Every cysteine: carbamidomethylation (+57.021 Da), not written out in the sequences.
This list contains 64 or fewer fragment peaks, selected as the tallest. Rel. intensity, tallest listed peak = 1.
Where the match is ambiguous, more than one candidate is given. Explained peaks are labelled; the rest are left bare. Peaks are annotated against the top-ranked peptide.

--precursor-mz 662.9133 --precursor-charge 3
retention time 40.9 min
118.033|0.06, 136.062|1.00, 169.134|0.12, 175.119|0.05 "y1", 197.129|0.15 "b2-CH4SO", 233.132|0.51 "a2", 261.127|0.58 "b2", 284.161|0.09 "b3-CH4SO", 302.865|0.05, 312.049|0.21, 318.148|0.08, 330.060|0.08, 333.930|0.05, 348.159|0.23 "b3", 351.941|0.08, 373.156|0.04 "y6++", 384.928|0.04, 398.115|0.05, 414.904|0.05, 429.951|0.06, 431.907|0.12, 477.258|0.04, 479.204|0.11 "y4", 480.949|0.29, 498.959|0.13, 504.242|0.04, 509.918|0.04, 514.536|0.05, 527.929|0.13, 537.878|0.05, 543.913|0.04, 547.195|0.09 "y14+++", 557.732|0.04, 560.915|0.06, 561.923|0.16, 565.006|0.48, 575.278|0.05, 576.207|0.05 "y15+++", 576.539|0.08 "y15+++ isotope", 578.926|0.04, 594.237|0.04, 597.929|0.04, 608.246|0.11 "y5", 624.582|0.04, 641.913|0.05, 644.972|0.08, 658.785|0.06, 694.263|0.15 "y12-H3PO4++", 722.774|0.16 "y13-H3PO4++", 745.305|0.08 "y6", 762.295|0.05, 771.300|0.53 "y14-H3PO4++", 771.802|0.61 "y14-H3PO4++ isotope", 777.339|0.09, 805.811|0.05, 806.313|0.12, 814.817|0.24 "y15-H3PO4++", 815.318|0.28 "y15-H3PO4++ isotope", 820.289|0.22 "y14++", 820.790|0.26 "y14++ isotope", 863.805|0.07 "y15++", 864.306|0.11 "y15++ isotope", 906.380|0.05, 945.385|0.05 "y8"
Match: M(+15.99)LSPGS(+79.97)EEDEAHEGCSR (secure)
Modifications: oxidation on M1 and phosphorylation on S6
Theoretical neutral mass: 1985.7132 Da
Precursor error: +2.4 ppm
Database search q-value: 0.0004
Protein: Synaptotagmin-7 (SYT7, O43581)
Species: Homo sapiens

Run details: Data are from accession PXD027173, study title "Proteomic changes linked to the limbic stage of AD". Species: Homo sapiens. Sample details: material: brain tissue, entorhinal cortex; clinical group: Alzheimer's disease (Braak stage III-IV); extract: Fe(III)-IMAC phosphopeptide enrichment. The peptides come from proteins digested with trypsin. The peptide ions were fragmented by HCD; the mass spectrometer was Q Exactive HF.